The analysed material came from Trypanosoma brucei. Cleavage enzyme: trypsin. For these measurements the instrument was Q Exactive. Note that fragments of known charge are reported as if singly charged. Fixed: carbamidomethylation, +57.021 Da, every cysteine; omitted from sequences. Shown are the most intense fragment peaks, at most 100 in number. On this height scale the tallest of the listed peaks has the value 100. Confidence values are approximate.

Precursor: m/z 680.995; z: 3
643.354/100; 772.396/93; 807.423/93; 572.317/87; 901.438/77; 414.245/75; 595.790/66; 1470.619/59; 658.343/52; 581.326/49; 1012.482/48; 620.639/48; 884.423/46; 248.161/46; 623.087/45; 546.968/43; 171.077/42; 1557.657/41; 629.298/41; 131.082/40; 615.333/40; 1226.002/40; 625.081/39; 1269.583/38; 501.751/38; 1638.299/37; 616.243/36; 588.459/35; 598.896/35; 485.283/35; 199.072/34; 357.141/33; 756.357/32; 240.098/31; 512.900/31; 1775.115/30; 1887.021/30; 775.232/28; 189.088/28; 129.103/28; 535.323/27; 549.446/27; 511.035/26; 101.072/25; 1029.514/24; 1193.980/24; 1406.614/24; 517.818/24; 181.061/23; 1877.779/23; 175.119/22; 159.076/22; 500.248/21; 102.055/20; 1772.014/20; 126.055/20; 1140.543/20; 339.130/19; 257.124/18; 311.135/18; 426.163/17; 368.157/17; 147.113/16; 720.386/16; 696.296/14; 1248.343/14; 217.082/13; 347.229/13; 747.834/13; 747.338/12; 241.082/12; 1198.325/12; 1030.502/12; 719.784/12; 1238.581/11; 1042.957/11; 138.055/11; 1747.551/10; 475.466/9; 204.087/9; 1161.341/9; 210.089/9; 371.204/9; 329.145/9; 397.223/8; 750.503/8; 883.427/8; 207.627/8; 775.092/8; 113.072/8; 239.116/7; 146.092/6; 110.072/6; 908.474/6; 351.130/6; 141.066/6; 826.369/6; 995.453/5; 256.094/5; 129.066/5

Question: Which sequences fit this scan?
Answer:
1) KGNAEQQQQQEEASAPAAR (99%)

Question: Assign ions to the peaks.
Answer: imm. Q (101.072) | imm. E (102.055) | y1 (175.119) | y4²⁺ (207.627) | internal AEQ-H2O (311.135) | internal AEQ (329.145) | b4 (371.204) | y4-NH3 (397.223) | y4 (414.245) | y5 (485.283) | b5 (500.248) | y6 (572.317) | y7 (643.354) | b7 (756.357) | y8 (772.396) | y9-H2O (883.427) | b8 (884.423) | y9 (901.438) | b9-NH3 (995.453) | b9 (1012.482) | b10 (1140.543) | b11 (1269.583)

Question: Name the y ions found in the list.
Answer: y1, y4, y5, y6, y7, y8 and y9.